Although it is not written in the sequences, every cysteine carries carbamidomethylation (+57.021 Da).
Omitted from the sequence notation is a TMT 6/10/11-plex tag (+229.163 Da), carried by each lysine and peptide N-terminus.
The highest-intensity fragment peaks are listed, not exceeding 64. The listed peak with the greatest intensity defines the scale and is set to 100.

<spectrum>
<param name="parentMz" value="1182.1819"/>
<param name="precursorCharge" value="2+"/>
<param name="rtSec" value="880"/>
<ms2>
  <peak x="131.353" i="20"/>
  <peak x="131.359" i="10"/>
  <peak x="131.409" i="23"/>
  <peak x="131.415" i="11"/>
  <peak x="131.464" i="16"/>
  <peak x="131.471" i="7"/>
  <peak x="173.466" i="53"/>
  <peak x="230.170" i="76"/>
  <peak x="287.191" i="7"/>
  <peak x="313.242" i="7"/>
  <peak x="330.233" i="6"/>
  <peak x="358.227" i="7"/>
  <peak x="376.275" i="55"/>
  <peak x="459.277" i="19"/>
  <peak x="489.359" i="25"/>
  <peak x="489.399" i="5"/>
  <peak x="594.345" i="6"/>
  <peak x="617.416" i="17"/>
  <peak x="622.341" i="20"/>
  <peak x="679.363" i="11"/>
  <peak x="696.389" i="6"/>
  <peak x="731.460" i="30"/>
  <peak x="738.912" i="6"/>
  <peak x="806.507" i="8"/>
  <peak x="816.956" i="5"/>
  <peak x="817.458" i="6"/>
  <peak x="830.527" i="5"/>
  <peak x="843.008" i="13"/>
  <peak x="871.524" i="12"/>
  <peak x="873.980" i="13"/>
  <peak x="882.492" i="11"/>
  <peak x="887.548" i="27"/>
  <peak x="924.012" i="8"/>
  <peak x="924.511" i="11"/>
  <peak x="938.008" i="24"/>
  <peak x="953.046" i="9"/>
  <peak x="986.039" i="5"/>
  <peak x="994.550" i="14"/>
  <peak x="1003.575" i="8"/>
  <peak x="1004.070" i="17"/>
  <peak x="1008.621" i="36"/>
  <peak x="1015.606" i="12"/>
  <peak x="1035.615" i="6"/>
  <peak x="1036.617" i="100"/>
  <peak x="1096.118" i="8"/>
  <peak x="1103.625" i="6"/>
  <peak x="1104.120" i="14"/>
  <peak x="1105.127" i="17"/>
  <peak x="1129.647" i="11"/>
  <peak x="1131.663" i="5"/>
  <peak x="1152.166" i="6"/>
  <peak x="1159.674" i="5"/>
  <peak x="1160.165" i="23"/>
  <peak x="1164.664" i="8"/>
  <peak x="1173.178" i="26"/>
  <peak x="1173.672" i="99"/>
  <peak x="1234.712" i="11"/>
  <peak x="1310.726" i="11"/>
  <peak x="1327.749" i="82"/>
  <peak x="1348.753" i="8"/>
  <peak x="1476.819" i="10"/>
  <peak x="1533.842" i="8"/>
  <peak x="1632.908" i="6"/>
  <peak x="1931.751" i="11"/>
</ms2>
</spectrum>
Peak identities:
mz,ion
376.275,y1
489.359,y2
617.416,y3
731.460,y4
830.527,y5
887.548,y6
1015.606,y7
1129.647,y8
1327.749,y10
843.008,y11 2+
871.524,y12 2+
953.046,y13 2+
1003.575,y14 2+
287.191,b1
358.227,b2
459.277,b3
622.341,b4
679.363,b5
1036.617,b6
1234.712,b8
1348.753,b9
1476.819,b10
738.912,b10 2+
1533.842,b11
1632.908,b12
816.956,b12 2+
873.980,b13 2+
938.008,b14 2+
994.550,b15 2+
1310.726,y10-NH3
986.039,b15-NH3 2+
330.233,a2
594.345,a4
1008.621,a6
1173.178,parent-H2O 2+
1173.672,parent-NH3 2+
230.170,whole tag
817.458,b12 2+ iso1
1004.070,y14 2+ iso1
Candidate: GATYGKPTNQGVNQLK, 0.99
Mods: only the fixed ones | Formula: C96[13C]12H178N25[15N]3O30 | Calculated mass: 2362.3577 Da | Bonds covered: 14 of 15 | Source protein: Ribosomal protein L15 (CTHT_0002100, G0RZ88) | Neutral mass: 2362.349 Da | Residues the ladder does not order: P7-T8

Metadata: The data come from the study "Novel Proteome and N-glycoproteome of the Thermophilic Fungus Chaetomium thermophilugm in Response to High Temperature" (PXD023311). The sample was taken from Thermochaetoides thermophila. Enzyme: trypsin. Mass spectrometer: Q Exactive Plus. Fragmentation method: HCD.